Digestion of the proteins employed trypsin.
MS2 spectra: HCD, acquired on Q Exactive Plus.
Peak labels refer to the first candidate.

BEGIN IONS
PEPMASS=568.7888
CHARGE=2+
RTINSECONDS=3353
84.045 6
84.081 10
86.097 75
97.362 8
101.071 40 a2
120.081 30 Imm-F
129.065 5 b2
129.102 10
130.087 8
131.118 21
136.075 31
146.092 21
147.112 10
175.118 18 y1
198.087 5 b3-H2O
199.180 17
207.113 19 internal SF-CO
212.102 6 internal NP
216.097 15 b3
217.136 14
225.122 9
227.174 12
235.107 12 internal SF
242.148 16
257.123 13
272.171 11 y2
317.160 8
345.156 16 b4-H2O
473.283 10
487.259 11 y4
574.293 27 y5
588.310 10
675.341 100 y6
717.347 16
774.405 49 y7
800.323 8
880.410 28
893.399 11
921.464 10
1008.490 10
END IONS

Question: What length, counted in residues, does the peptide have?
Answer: It has 11 residues.

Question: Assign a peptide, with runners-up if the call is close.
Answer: GASFVTSTNPR (99%)